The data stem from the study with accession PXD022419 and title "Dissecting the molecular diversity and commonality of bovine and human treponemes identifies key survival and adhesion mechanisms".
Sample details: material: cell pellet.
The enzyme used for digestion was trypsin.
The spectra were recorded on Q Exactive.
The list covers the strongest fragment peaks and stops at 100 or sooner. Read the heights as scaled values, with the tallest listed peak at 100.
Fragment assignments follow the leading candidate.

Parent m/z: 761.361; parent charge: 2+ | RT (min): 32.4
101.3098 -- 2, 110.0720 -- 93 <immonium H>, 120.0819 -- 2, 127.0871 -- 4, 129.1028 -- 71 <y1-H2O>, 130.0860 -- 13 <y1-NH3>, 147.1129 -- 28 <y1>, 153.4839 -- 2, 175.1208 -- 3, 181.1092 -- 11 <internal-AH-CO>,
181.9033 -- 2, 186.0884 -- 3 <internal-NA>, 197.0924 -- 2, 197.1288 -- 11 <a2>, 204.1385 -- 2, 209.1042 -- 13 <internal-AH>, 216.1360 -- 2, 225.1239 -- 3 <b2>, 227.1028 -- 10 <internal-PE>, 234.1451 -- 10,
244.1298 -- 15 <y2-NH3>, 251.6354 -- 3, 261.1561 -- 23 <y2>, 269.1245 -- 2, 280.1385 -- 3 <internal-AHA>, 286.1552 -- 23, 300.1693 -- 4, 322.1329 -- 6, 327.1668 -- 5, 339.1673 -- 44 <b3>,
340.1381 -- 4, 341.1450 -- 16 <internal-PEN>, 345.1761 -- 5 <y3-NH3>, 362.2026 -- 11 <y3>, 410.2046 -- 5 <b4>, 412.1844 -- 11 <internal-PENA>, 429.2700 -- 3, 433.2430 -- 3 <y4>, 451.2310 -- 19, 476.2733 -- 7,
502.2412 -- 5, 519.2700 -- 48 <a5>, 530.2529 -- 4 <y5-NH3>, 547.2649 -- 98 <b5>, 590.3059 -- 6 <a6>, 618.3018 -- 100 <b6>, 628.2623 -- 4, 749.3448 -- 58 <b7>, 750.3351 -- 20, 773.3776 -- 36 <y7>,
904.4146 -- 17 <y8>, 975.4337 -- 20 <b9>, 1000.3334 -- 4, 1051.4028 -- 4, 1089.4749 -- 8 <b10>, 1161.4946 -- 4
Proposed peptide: [Gln->pyro-Glu]-QINAHAMPENATNK (confidence 0.99)
Modified residues: cyclisation to pyroglutamate on the N-terminus; Formula: C63H100N20O22S; Calculated monoisotopic mass: 1520.7042 Da; Share of listed intensity explained: 84%; Bonds covered: 11 of 13